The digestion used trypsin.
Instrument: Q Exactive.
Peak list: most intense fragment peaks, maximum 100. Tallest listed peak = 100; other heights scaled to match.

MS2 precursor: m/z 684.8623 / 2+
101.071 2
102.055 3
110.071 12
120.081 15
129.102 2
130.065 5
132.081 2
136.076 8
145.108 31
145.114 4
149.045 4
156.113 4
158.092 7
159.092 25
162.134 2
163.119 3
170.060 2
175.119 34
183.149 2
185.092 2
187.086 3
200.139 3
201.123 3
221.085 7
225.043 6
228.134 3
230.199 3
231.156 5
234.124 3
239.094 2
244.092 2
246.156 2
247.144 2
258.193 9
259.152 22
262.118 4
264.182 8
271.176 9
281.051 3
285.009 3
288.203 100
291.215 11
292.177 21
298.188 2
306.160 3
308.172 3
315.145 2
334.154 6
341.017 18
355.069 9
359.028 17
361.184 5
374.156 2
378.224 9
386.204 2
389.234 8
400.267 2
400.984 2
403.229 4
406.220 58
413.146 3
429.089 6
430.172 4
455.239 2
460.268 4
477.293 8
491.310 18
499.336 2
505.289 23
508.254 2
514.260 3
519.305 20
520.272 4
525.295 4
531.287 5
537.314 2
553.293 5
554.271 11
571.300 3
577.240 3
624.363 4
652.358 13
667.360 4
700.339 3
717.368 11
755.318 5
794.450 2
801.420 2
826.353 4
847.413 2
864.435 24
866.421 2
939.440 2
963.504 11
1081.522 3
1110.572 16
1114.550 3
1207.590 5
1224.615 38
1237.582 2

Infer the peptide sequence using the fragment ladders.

Since the precursor at m/z 684.8623 has charge 2+, its neutral mass is 1367.710 Da.

y series, C-terminal end first, starting from the mass of water plus a proton (19.018):
y1 175.119: +156.101 = R
y2 288.203: +113.084 = L/I
y3 403.229: +115.026 = D
y4 531.287: +128.058 = Q
y5 717.368: +186.081 = W
y6 864.435: +147.067 = F
y7 963.504: +99.069 = V
y8 1110.572: +147.068 = F
From the last y ion to the intact peptide (MH+): 258.15 = N with the terminal +144.10

For the b series, read from the N-terminus and start from a proton (1.007):
b1 259.152: +258.145 = N with the terminal +144.10
b2 406.220: +147.068 = F
b3 505.289: +99.069 = V
b4 652.358: +147.069 = F
b? 1081.522: +429.164 = a gap of unknown composition
The last b ion falls 269.18 short of MH+ minus water, which corresponds to perhaps L/I + R (order unknown)

The peptide [+144.1021]-NFVFWQDIR is the match, with a theoretical mass of 1367.711 Da. These steps cannot tell L from I.

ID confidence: 99%
Annotation:
* 288.203 = y2+
* 406.220 = b2+
* 175.119 = y1+
* 145.108 = intact tag
* 159.092 = immonium W
* 864.435 = y6+
* 505.289 = b3+
* 259.152 = b1+
* 1110.572 = y8+
* 120.081 = immonium F
* 652.358 = b4+
* 963.504 = y7+
* 717.368 = y5+
* 378.224 = a2+
* 271.176 = y2-NH3+
* 477.293 = a3+
* 158.092 = y1-NH3+
* 334.154 = FW internal
* 231.156 = a1+
* 531.287 = y4+
* 430.172 = WQD internal
* 624.363 = a4+
* 403.229 = y3+
* 577.240 = FWQD internal
* 1081.522 = b7+
* 306.160 = FW-CO internal
* 514.260 = y4-NH3+
* 700.339 = y5-NH3+
* 244.092 = QD internal
* 847.413 = y6-NH3+
* 386.204 = y3-NH3+
* 315.145 = WQ internal
* 247.144 = FV internal
* 101.071 = immonium Q